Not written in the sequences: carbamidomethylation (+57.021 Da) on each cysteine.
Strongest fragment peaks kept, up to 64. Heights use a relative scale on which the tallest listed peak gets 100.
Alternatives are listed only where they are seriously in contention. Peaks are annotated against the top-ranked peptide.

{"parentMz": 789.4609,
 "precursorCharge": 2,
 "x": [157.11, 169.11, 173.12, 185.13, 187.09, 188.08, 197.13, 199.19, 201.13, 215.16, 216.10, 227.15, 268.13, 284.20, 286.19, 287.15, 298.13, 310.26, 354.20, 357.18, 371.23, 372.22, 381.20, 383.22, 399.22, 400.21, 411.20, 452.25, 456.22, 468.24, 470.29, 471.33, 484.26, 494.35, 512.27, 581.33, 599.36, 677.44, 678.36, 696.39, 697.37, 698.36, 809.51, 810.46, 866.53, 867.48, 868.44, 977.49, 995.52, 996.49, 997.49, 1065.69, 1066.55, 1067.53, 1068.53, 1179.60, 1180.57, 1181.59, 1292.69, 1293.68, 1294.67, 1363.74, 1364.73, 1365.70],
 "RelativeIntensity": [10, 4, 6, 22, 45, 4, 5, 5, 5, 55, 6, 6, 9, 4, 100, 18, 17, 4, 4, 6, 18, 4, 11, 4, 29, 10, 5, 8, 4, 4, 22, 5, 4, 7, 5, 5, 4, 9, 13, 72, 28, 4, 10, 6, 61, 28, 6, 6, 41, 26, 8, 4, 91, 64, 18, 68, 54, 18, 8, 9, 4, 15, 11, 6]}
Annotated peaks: {"y1": 185.13, "y4": 470.29, "y5": 599.36, "y6": 696.39, "y7": 809.51, "y8": 866.53, "y9": 995.52, "y10": 1066.55, "y11": 1179.60, "y13": 1363.74, "b2": 215.16, "b5": 512.27, "y4-H2O": 452.25, "y6-H2O": 678.36, "y9-H2O": 977.49, "b2-H2O": 197.13, "b5-H2O": 494.35, "a2": 187.09, "a4": 371.23, "a5": 484.26, "b3-H2O or y2-H2O": 268.13, "y2 or b3": 286.19, "b4-H2O or y3-H2O": 381.20, "y3 or b4": 399.22, "y4 iso1": 471.33, "y6 iso1": 697.37, "y7 iso1": 810.46, "y8 iso1": 867.48, "y9 iso1": 996.49, "y10 iso1": 1067.53, "y11 iso1": 1180.57, "y13 iso1": 1364.73}
Match: TIAIIAEGIPEALTR(+10.01) (prob. 90%); alternatively TIAIIAEGIPEATLR(+10.01) (prob. 10%)
The order of two neighbouring residues is in doubt.
Modifications: a heavy SILAC label on R15
Formula: C64[13C]6H122N14[15N]4O22
Theoretical neutral mass: 1576.9064 Da
Precursor error: +0.6 ppm
Intensity explained: 80%
Protein's organism: Homo sapiens
Residues the ladder does not order: T1-I2, A3-I4, A12-T14

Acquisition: The specimen is from Homo sapiens. Instrument of acquisition: Orbitrap Fusion. Expect fragment mass errors of up to 0.5 m/z.